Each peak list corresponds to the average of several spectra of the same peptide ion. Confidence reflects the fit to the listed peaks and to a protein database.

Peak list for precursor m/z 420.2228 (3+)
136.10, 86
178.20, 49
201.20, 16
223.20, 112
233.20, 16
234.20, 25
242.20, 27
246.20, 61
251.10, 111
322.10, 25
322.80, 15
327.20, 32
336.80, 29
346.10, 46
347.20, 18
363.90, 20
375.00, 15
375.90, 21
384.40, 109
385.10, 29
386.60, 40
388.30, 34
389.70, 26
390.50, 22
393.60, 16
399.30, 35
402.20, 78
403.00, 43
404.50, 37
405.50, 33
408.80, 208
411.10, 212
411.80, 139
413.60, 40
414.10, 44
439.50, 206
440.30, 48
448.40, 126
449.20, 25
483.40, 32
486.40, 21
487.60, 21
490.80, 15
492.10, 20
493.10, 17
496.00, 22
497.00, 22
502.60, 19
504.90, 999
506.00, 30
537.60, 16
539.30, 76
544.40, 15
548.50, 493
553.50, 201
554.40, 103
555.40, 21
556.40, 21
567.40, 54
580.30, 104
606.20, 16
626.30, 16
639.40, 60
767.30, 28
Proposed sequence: YSIQNVAHAQK
Confidence: 0.99
Modifications: none
Chemical formula: C55H87N17O17
Intensity explained: 45%
Cleavages seen: 5 of 10
Species: Schizosaccharomyces pombe
Order not shown by the fragments: I3-Q4, V6-A7, H8-K11
Fragment matches: 483.40 y4; 327.20 y6^2; 767.30 y7; 384.40 y7^2; 504.90 y9^2; 548.50 y10^2; 251.10 b2; 492.10 b4; 223.20 a2; 448.40 y8^2 or b8-H2O^2; 136.10 immonium Y

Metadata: Organism(s): Schizosaccharomyces pombe. Ion dissociation was performed by CID. Fragment tolerance: 0.5 m/z.